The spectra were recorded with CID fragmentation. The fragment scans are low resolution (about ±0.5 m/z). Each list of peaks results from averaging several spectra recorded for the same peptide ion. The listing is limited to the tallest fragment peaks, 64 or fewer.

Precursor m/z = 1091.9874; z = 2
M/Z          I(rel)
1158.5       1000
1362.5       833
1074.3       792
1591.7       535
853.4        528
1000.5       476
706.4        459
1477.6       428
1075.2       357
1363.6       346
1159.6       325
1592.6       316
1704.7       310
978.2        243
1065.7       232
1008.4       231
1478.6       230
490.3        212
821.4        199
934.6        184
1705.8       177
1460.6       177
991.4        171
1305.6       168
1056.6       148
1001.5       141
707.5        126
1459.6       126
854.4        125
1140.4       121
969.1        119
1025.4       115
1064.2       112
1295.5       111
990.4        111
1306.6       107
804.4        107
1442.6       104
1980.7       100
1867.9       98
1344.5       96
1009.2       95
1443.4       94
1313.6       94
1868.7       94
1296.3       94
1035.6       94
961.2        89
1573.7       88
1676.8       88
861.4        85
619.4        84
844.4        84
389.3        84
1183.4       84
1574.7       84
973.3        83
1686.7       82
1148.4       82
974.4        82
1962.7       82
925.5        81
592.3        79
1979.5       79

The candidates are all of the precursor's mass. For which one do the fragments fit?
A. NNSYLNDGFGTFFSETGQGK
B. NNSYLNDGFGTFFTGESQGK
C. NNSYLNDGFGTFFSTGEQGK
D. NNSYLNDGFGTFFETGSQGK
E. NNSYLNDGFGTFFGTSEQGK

Result: A, NNSYLNDGFGTFFSETGQGK. Tally of matched b and y ions: 20 for A, 17 for B, 18 for C, 17 for D and 17 for E.

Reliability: almost certain
Labelled peaks:
* 389.3 = y4
* 490.3 = y5
* 592.3 = b5
* 619.4 = y6
* 706.4 = y7 or b6
* 804.4 = b7-NH3
* 821.4 = b7
* 853.4 = y8
* 854.4 = y8 13C
* 861.4 = b8-NH3
* 925.5 = y17-H2O++
* 934.6 = y17++
* 969.1 = y18-H2O++
* 978.2 = y18++
* 1000.5 = y9
* 1001.5 = y9 13C
* 1008.4 = b9-NH3
* 1025.4 = b9
* 1158.5 = y11
* 1159.6 = y11 13C
* 1183.4 = b11
* 1305.6 = y12
* 1306.6 = y12 13C
* 1313.6 = b12-NH3
* 1362.5 = y13
* 1363.6 = y13 13C
* 1459.6 = b13-H2O or y14-H2O
* 1460.6 = b13-NH3 or y14-NH3
* 1477.6 = y14 or b13
* 1573.7 = y15-H2O
* 1591.7 = y15
* 1592.6 = y15 13C
* 1686.7 = y16-H2O
* 1704.7 = y16
* 1705.8 = y16 13C
* 1867.9 = y17